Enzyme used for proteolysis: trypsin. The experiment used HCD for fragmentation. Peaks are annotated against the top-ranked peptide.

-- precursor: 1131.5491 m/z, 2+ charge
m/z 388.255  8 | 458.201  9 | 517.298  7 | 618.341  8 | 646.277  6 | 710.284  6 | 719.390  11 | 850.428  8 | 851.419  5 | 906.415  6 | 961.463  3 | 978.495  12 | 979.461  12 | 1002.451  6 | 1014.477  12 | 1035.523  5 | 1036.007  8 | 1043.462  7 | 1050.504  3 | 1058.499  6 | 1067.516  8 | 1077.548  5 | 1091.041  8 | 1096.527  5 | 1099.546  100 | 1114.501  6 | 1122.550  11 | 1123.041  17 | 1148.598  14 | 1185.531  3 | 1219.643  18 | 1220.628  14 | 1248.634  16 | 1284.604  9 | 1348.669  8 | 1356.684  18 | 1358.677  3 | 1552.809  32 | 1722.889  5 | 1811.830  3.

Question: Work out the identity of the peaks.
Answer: {"y3": 388.26, "b5-H2O": 458.20, "y4": 517.30, "y5": 618.34, "b7": 710.28, "y6": 719.39, "y7": 850.43, "b9": 906.42, "y8-NH3": 961.46, "y8": 978.50, "b10-CH4SO": 979.46, "y19-CH4SO(2+)": 1035.52, "b10": 1043.46, "b11-CH4SO": 1050.50, "b20(2+)": 1058.50, "y19(2+)": 1067.52, "y9": 1077.55, "parent-CH4SO(2+)": 1099.55, "b11": 1114.50, "parent-H2O(2+)": 1122.55, "parent-NH3(2+)": 1123.04, "y10": 1148.60, "b12": 1185.53, "y11": 1219.64, "b13": 1284.60, "b14-CH4SO": 1348.67, "y12": 1356.68, "y14": 1552.81, "y16-CH4SO": 1722.89}

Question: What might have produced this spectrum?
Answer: AGPSYSM[Oxidation]PVHAAVQMTTEQLK
How sure: 0.99
Alternatives: none

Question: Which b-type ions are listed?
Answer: b7, b9, b10, b11, b12, b13 and b20.

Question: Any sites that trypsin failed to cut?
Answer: None.

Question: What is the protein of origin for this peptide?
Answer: Helicase-like transcription factor (HLTF, Q14527), residues 191 to 211.

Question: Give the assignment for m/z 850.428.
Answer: The ion at m/z 850.428 is y7, corresponding to the last 7 residues (MTTEQLK), charge 1+.